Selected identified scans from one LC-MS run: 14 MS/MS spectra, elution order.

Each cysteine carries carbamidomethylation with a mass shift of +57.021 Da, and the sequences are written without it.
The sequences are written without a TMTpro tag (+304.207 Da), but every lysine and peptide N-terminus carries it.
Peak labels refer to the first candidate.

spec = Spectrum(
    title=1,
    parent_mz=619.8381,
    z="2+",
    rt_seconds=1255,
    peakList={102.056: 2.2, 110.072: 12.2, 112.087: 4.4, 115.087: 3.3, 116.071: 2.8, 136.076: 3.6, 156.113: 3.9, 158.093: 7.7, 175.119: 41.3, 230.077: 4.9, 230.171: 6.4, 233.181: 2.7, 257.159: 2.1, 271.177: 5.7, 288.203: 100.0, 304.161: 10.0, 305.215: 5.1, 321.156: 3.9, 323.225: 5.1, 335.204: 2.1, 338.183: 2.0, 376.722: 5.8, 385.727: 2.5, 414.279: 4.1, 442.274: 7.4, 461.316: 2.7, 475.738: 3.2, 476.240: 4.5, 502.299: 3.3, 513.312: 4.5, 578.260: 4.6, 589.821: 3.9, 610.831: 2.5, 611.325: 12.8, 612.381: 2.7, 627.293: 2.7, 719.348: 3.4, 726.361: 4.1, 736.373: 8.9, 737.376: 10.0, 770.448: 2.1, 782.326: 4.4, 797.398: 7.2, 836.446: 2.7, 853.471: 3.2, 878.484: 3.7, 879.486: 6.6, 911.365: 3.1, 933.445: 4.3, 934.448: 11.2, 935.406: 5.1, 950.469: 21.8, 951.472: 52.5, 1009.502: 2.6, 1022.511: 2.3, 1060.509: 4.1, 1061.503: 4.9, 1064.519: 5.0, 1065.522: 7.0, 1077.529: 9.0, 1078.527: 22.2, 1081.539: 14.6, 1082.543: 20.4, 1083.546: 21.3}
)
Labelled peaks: 175.119: y_1, 338.183: y_2, 627.293: y_5, 726.361: y_6, 797.398: y_7, 442.274: b_1, 513.312: b_2, 612.381: b_3, 335.204: b_4^2, 770.448: b_5, 385.727: b_5^2, 158.093: y_1-17, 321.156: y_2-17, 376.722: b_5-18^2, 414.279: a_1, 610.831: parent-18^2, 611.325: parent-17^2, 110.072: immonium H, 112.087: immonium R-17, 136.076: immonium Y, 305.215: intact tag
Sequences that fit:
1) HAVGTMYR: 0.99
Calculated mass: 1237.6562 Da; Order not fixed by the main ion series: none

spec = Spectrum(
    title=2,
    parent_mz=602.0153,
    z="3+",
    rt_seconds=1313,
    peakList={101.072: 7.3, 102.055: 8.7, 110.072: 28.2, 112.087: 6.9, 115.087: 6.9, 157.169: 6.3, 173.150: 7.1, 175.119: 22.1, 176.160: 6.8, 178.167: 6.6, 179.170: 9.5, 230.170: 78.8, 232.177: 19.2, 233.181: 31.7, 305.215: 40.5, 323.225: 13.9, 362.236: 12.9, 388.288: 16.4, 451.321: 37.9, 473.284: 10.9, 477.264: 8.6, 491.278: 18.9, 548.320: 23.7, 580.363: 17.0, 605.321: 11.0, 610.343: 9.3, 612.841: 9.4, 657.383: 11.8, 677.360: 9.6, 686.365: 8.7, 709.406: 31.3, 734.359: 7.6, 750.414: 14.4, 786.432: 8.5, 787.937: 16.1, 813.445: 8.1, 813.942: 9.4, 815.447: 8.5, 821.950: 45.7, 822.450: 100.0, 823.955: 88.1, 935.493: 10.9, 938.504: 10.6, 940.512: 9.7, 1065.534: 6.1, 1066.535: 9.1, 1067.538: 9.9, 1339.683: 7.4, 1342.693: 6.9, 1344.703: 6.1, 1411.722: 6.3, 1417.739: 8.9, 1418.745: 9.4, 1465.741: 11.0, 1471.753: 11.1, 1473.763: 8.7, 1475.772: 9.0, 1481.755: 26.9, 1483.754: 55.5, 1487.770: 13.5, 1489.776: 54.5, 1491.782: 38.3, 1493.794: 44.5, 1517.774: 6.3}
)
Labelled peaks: 451.321: y_1, 580.363: y_2, 709.406: y_3, 657.383: y_6^2, 362.236: b_1, 491.278: b_2, 548.320: b_5^2, 612.841: b_6^2, 677.360: b_7^2, 102.055: immonium E, 305.215: intact tag
Sequences that fit:
1) GEGKDEEK: 0.90
Calculated mass: 1803.0196 Da; Order not fixed by the main ion series: G3-D5

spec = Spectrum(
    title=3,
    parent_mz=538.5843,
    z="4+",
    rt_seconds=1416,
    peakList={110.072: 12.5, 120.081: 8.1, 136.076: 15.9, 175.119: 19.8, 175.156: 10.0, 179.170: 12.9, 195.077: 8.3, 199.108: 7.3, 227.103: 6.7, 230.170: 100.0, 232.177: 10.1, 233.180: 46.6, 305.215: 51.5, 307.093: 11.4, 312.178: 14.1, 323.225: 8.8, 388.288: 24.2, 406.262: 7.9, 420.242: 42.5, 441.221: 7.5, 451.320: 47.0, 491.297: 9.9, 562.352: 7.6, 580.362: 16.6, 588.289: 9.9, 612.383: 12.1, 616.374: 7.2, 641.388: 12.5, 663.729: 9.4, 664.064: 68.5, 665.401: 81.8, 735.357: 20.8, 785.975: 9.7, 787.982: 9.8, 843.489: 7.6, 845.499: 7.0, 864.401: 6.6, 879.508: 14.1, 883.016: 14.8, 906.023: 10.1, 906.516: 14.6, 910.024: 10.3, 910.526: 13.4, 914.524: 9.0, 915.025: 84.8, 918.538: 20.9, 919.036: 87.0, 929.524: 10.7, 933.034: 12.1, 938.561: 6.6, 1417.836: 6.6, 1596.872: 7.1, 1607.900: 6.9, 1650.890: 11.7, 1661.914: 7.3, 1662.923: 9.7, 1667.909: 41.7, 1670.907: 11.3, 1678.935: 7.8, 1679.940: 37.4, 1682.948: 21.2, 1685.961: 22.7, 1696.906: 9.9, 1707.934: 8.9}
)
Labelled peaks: 451.320: y_1, 580.362: y_2, 420.242: b_1, 491.297: b_3^2, 562.352: y_2-18, 641.388: y_6-18^2, 305.215: intact tag
Sequences that fit:
1) DKEASKEK: 0.90
Calculated mass: 2150.3053 Da; Order not fixed by the main ion series: K2-E3, A4-K6

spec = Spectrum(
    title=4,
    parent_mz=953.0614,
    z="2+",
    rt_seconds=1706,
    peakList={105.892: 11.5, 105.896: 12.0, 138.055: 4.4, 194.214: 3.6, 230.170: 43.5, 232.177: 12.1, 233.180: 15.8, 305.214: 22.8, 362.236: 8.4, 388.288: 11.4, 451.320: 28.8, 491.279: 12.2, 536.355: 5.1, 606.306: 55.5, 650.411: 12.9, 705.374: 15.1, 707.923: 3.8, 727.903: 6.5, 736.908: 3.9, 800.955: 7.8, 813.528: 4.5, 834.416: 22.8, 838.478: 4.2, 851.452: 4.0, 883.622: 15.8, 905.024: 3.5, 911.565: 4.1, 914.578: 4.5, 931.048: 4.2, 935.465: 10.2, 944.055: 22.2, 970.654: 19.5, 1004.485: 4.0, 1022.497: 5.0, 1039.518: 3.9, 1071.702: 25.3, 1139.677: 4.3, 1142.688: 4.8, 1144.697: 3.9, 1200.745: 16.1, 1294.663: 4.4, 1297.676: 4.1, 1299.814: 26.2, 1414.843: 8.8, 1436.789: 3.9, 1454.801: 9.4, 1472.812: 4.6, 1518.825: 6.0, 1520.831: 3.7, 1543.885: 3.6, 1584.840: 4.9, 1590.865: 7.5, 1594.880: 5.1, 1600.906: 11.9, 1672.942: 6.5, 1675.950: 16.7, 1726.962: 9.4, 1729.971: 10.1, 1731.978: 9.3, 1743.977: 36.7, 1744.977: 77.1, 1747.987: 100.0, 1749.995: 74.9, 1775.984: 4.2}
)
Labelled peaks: 451.320: y_1, 883.622: y_2, 970.654: y_3, 1071.702: y_4, 536.355: y_4^2, 1200.745: y_5, 1299.814: y_6, 650.411: y_6^2, 1414.843: y_7, 707.923: y_7^2, 1543.885: y_8, 362.236: b_1, 491.279: b_2, 606.306: b_3, 705.374: b_4, 834.416: b_5, 935.465: b_6, 1022.497: b_7, 1454.801: b_8, 727.903: b_8^2, 1004.485: b_7-18, 1436.789: b_8-18, 944.055: parent-18^2, 305.214: intact tag
Sequences that fit:
1) GEDVETSKK: 0.99
Calculated mass: 1904.1036 Da; Order not fixed by the main ion series: none

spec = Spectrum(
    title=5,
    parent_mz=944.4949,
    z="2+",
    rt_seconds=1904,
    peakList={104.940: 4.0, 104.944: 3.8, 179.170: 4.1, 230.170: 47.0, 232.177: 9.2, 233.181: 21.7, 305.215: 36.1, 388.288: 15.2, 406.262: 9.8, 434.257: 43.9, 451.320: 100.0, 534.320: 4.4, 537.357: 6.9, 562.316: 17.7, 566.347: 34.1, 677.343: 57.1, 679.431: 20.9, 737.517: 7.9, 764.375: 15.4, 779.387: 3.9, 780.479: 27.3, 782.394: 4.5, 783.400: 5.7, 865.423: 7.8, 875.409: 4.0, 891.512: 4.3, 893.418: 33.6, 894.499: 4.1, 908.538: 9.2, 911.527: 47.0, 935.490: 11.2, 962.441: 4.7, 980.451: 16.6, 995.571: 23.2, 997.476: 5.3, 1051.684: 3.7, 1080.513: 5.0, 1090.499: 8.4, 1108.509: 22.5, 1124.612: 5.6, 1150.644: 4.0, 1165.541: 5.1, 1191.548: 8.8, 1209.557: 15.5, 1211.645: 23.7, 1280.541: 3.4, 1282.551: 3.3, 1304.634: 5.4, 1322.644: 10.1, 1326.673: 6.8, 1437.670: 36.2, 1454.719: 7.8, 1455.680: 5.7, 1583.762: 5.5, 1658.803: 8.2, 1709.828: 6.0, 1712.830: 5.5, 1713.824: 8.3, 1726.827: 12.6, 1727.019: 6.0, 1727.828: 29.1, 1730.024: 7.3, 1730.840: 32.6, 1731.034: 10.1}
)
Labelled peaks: 451.320: y_1, 566.347: y_2, 679.431: y_3, 780.479: y_4, 908.538: y_5, 995.571: y_6, 1124.612: y_7, 1211.645: y_8, 1326.673: y_9, 1454.719: y_10, 434.257: b_1, 562.316: b_2, 677.343: b_3, 764.375: b_4, 893.418: b_5, 980.451: b_6, 1108.509: b_7, 1209.557: b_8, 1322.644: b_9, 1437.670: b_10, 891.512: y_5-17, 875.409: b_5-18, 962.441: b_6-18, 1090.499: b_7-18, 1191.548: b_8-18, 1304.634: b_9-18, 406.262: a_1, 534.320: a_2, 865.423: a_5, 1080.513: a_7, 935.490: parent-18^2, 305.215: intact tag
Sequences that fit:
1) EQDSESQTLDK: 0.99
Calculated mass: 1886.9718 Da; Order not fixed by the main ion series: none

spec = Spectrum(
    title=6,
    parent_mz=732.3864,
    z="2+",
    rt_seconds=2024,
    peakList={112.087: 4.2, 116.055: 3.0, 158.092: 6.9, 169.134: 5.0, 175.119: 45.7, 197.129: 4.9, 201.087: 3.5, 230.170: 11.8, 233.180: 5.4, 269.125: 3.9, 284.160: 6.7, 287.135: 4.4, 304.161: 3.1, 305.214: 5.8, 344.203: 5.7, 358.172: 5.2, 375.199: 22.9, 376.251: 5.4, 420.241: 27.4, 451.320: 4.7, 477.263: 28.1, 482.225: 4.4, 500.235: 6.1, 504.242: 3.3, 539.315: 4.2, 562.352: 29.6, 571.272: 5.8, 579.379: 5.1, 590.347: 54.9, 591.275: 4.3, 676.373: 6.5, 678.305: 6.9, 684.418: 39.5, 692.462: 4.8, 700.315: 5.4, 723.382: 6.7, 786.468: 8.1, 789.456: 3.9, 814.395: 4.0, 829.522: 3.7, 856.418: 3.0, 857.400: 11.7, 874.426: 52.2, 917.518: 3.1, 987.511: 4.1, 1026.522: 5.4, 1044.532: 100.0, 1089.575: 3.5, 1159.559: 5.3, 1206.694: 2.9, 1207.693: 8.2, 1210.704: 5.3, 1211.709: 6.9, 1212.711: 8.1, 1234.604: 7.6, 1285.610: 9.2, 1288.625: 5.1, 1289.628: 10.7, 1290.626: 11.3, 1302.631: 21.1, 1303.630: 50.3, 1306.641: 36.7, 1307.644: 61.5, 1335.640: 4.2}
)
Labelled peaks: 175.119: y_1, 304.161: y_2, 375.199: y_3, 504.242: y_4, 591.275: y_5, 678.305: y_6, 874.426: y_8, 987.511: y_9, 1044.532: y_10, 420.241: b_1, 477.263: b_2, 590.347: b_3, 786.468: b_5, 1089.575: b_8, 158.092: y_1-17, 287.135: y_2-17, 358.172: y_3-17, 856.418: y_8-18, 857.400: y_8-17, 1026.522: y_10-18, 562.352: a_3, 723.382: parent-18^2, 169.134: internal-PV-28, 197.129: internal-PV, 201.087: internal-EA, 284.160: internal-PVS, 500.235: internal-PVSSE, 571.272: internal-PVSSEA, 112.087: immonium R-17, 305.214: intact tag
Sequences that fit:
1) DGIPVSSEAER: 0.99
Calculated mass: 1462.7588 Da; Order not fixed by the main ion series: P4-V5

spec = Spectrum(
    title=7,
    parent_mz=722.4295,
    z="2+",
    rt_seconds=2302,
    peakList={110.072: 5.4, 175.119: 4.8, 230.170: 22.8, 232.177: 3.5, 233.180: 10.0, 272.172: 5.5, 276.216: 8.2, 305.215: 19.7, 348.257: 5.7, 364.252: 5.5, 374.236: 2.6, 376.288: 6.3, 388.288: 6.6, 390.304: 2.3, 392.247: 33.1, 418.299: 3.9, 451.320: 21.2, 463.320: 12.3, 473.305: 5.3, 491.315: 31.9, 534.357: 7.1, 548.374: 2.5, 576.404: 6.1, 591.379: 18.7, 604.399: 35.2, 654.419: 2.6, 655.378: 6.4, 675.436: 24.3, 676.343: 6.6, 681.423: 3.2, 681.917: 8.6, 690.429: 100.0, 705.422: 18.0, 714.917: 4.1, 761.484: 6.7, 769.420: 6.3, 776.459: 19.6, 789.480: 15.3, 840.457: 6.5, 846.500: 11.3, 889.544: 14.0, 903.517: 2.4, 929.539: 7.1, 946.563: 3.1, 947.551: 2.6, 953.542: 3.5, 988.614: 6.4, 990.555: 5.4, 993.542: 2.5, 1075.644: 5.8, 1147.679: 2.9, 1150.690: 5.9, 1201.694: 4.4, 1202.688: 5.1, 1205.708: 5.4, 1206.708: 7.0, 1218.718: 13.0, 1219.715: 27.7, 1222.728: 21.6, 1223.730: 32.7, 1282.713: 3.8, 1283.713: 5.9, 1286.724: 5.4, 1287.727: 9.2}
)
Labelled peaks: 451.320: y_1, 655.378: y_3, 769.420: y_4, 840.457: y_5, 953.542: y_6, 392.247: b_1, 491.315: b_2, 604.399: b_3, 675.436: b_4, 789.480: b_5, 846.500: b_6, 993.542: b_7, 534.357: y_2-64, 591.379: y_3-64, 705.422: y_4-64, 776.459: y_5-64, 889.544: y_6-64, 988.614: y_7-64, 473.305: b_2-18, 929.539: b_7-64, 364.252: a_1, 463.320: a_2, 576.404: a_3, 761.484: a_5, 690.429: parent-64^2, 305.215: intact tag
Sequences that fit:
1) SVLANGM[+15.9949]K: 0.99
Calculated mass: 1442.8412 Da; Order not fixed by the main ion series: none

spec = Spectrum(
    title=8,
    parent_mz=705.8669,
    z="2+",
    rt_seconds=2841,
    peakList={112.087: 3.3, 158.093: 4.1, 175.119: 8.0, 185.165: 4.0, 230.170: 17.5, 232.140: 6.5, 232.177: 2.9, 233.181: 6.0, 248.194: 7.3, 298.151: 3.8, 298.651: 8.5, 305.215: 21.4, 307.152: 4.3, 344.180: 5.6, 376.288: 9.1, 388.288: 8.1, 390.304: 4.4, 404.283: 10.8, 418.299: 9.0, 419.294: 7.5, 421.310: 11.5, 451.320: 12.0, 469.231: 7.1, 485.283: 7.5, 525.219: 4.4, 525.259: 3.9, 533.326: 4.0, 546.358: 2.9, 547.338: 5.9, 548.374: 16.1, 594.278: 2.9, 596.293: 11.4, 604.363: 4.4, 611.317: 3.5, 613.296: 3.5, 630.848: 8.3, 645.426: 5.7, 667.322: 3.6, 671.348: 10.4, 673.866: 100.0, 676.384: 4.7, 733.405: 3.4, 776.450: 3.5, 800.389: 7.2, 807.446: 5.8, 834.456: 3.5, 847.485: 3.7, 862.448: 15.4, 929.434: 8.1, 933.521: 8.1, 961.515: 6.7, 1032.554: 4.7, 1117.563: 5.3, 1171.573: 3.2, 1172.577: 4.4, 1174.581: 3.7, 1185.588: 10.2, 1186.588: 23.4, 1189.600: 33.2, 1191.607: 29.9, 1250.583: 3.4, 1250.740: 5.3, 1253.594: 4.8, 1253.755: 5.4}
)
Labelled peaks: 175.119: y_1, 232.140: y_2, 418.299: b_1, 547.338: b_2, 676.384: b_3, 733.405: b_4, 862.448: b_5, 961.515: b_6, 1032.554: b_7, 158.093: y_1-17, 485.283: y_5-64, 671.348: y_7-64, 800.389: y_8-64, 929.434: y_9-64, 390.304: a_1, 834.456: a_5, 933.521: a_6, 673.866: parent-64^2, 112.087: immonium R-17, 305.215: intact tag
Sequences that fit:
1) LEEGEVAM[+15.9949]GR: 0.90
Calculated mass: 1409.7145 Da; Order not fixed by the main ion series: none

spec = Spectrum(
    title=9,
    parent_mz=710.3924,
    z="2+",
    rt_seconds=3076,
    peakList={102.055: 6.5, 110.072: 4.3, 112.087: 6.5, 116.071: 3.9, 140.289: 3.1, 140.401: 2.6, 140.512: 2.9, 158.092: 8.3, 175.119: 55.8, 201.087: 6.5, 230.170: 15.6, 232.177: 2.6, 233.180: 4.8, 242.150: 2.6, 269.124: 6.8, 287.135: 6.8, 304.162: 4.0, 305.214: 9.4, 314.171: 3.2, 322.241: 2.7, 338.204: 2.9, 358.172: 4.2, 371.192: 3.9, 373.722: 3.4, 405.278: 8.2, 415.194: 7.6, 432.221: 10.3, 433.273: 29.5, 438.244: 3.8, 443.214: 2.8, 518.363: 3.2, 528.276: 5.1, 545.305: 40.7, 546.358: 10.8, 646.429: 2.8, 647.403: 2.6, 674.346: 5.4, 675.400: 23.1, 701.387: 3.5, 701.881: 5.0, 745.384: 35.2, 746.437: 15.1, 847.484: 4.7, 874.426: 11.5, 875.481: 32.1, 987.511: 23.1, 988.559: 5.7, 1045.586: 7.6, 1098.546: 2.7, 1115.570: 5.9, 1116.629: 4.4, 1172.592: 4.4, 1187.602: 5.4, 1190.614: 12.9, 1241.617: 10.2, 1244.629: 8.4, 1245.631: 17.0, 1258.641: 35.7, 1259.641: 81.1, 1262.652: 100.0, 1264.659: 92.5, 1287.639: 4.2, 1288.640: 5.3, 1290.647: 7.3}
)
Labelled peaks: 175.119: y_1, 304.162: y_2, 432.221: y_4, 545.305: y_5, 674.346: y_6, 745.384: y_7, 874.426: y_8, 987.511: y_9, 433.273: b_1, 546.358: b_2, 675.400: b_3, 746.437: b_4, 875.481: b_5, 988.559: b_6, 1045.586: b_7, 1116.629: b_8, 158.092: y_1-17, 287.135: y_2-17, 358.172: y_3-17, 415.194: y_4-17, 528.276: y_5-17, 405.278: a_1, 518.363: a_2, 647.403: a_3, 847.484: a_5, 701.387: parent-18^2, 701.881: parent-17^2, 201.087: internal-EA, 242.150: internal-LGA, 314.171: internal-LEA, 371.192: internal-AELG, 443.214: internal-LEAE, 102.055: immonium E, 112.087: immonium R-17, 305.214: intact tag
Sequences that fit:
1) QLEAELGAER: 0.99
Calculated mass: 1418.7690 Da; Order not fixed by the main ion series: none

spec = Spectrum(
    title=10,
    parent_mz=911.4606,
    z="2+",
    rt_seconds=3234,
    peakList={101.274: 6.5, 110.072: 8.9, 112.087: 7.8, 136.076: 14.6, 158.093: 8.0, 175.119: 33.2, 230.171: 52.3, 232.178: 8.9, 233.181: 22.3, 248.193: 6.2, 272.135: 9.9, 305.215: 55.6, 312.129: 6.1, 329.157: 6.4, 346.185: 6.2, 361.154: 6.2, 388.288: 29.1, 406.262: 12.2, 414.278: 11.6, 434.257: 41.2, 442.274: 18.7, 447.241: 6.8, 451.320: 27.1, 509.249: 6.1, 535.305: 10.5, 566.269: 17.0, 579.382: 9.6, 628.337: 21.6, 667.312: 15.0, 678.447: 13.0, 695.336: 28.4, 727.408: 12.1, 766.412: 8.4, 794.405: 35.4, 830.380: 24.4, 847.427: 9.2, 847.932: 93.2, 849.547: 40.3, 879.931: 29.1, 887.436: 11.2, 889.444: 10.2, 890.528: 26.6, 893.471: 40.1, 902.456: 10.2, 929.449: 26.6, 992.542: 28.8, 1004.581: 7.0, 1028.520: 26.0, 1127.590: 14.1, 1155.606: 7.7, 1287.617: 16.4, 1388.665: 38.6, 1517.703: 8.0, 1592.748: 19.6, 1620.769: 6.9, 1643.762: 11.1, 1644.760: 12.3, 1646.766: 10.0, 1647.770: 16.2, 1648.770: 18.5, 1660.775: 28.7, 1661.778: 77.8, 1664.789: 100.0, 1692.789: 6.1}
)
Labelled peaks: 175.119: y_1, 346.185: y_3, 509.249: y_4, 566.269: y_5, 667.312: y_6, 830.380: y_7, 929.449: y_8, 1028.520: y_9, 1127.590: y_10, 1287.617: y_11, 1388.665: y_12, 434.257: b_1, 535.305: b_2, 695.336: b_3, 794.405: b_4, 893.471: b_5, 992.542: b_6, 1155.606: b_7, 158.093: y_1-17, 272.135: y_2-17, 329.157: y_3-17, 406.262: a_1, 766.412: a_4, 902.456: parent-18^2, 361.154: internal-TCV, 112.087: immonium R-17, 136.076: immonium Y, 305.215: intact tag
Sequences that fit:
1) ETCVVVYTGYGNR: 0.99
Calculated mass: 1820.9052 Da; Order not fixed by the main ion series: G11-N12

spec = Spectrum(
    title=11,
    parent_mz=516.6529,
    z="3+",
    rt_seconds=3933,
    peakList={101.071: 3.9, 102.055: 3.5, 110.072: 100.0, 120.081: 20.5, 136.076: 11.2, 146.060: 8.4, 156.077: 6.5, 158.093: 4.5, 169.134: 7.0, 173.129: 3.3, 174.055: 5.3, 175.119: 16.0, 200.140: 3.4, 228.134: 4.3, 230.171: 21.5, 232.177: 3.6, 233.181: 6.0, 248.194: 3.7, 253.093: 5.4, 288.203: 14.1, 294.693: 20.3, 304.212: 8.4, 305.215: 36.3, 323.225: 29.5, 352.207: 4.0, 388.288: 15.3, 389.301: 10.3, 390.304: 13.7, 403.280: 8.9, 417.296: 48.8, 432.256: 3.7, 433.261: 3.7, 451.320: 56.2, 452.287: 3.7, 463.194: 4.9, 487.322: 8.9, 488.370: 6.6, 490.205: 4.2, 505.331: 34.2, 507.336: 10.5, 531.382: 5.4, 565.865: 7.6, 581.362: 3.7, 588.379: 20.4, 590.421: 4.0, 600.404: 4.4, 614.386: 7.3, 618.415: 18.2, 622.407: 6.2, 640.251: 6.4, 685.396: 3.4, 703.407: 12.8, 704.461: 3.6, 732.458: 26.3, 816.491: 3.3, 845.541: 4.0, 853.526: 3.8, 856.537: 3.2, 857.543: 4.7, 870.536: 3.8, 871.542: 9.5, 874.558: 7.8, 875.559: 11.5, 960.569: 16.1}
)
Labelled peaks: 451.320: y_1, 588.379: y_2, 294.693: y_2^2, 703.407: y_3, 352.207: y_3^2, 816.491: y_4, 505.331: b_2, 618.415: b_3, 732.458: b_4, 845.541: b_5, 960.569: b_6, 685.396: y_3-18, 487.322: b_2-18, 600.404: b_3-18, 390.304: a_1, 590.421: a_3, 704.461: a_4, 200.140: internal-LN-28, 228.134: internal-LN, 253.093: internal-DH, 110.072: immonium H, 305.215: intact tag
Sequences that fit:
1) LSLNLDHK: 0.99
Calculated mass: 1546.9328 Da; Order not fixed by the main ion series: L1-S2

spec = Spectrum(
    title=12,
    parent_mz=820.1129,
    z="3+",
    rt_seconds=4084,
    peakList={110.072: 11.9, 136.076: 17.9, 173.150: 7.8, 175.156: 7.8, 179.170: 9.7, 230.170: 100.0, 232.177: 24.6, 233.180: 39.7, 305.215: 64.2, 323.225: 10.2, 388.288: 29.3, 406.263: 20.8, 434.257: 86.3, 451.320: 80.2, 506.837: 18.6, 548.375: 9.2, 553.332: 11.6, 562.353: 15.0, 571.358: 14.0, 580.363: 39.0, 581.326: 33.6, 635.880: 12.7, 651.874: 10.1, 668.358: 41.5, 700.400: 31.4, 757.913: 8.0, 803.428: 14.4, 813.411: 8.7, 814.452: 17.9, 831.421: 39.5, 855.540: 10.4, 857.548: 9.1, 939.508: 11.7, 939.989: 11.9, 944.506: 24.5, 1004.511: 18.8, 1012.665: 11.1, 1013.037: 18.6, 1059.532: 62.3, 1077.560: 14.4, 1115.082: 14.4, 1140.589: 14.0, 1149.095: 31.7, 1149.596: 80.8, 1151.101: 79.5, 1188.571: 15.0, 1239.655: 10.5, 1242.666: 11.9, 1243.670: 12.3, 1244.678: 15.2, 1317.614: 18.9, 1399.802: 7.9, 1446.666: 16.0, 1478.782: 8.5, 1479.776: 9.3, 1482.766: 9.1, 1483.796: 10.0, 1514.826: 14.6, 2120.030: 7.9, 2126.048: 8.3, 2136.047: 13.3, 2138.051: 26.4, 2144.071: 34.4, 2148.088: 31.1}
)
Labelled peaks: 451.320: y_1, 580.363: y_2, 1012.665: y_3, 506.837: y_3^2, 571.358: y_4^2, 635.880: y_5^2, 1399.802: y_6, 700.400: y_6^2, 1514.826: y_7, 757.913: y_7^2, 814.452: y_8^2, 939.508: y_10^2, 1013.037: y_11^2, 434.257: b_1, 581.326: b_2, 668.358: b_3, 831.421: b_4, 944.506: b_5, 1059.532: b_6, 1188.571: b_7, 1317.614: b_8, 1446.666: b_9, 939.989: b_10^2, 1004.511: b_11^2, 562.353: y_2-18, 813.411: b_4-18, 406.263: a_1, 553.332: a_2, 803.428: a_4, 136.076: immonium Y, 305.215: intact tag
Sequences that fit:
1) EFSYLDEEEKEK: 0.99
Calculated mass: 2457.3097 Da; Order not fixed by the main ion series: none

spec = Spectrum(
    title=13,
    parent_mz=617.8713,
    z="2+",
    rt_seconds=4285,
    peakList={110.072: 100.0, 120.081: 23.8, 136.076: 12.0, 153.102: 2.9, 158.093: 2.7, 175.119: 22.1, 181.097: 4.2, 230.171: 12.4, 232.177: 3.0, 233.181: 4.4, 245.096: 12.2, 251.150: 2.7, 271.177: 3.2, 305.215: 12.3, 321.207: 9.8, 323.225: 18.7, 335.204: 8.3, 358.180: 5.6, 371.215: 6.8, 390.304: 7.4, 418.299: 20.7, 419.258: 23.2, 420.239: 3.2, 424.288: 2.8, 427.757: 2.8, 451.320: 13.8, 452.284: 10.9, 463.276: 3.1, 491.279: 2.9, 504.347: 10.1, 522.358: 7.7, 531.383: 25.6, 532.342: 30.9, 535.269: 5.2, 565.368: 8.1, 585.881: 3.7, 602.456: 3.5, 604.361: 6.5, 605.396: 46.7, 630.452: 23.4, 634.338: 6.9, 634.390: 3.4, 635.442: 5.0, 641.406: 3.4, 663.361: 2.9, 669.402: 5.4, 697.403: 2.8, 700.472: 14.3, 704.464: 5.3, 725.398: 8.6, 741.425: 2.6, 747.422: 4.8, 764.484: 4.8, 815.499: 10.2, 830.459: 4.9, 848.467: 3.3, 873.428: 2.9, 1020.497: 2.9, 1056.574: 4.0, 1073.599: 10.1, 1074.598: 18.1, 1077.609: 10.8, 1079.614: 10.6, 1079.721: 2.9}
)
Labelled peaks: 175.119: y_1, 700.472: y_6, 815.499: y_7, 420.239: b_1, 535.269: b_2, 634.338: b_3, 747.422: b_4, 848.467: b_5, 158.093: y_1-17, 271.177: y_2-17, 830.459: b_5-18, 305.215: intact tag
Sequences that fit:
1) DDVLTVIR: 0.90
Calculated mass: 1233.7253 Da; Order not fixed by the main ion series: V6-I7

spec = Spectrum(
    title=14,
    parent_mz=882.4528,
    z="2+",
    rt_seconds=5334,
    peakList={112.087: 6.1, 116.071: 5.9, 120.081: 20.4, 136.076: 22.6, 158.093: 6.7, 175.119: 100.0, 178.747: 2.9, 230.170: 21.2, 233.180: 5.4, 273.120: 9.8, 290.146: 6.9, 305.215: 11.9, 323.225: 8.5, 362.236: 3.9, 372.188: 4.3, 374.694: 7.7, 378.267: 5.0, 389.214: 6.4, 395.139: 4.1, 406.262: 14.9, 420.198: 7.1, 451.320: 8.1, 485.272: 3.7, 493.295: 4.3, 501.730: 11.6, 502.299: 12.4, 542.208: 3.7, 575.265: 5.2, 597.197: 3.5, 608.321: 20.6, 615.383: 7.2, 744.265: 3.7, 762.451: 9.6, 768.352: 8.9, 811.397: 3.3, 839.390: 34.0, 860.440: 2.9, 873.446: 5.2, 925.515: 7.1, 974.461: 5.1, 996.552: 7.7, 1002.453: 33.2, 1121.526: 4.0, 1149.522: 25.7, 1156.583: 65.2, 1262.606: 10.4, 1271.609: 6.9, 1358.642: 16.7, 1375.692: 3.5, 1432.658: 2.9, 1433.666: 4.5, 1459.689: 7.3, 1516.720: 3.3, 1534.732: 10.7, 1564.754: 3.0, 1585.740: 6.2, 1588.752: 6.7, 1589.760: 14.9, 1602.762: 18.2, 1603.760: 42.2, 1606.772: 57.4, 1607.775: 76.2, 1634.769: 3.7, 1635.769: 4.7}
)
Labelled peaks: 175.119: y_1, 290.146: y_2, 389.214: y_3, 502.299: y_4, 615.383: y_5, 762.451: y_6, 925.515: y_7, 996.552: y_8, 1156.583: y_9, 1271.609: y_10, 1358.642: y_11, 406.262: b_1, 493.295: b_2, 608.321: b_3, 768.352: b_4, 839.390: b_5, 1002.453: b_6, 1149.522: b_7, 1262.606: b_8, 1375.692: b_9, 158.093: y_1-17, 273.120: y_2-17, 372.188: y_3-17, 485.272: y_4-17, 378.267: a_1, 811.397: a_5, 974.461: a_6, 1121.526: a_7, 873.446: parent-18^2, 395.139: internal-CAY, 542.208: internal-CAYF, 112.087: immonium R-17, 120.081: immonium F, 136.076: immonium Y, 305.215: intact tag
Sequences that fit:
1) TSDCAYFILVDR: 0.99
Calculated mass: 1762.8885 Da; Order not fixed by the main ion series: none

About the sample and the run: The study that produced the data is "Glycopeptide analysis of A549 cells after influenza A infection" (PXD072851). Sample details: organism: Homo sapiens; influenza A virus; strain: A549; material: cells; fraction: F14. The sample was digested using trypsin. Fragmentation used: HCD.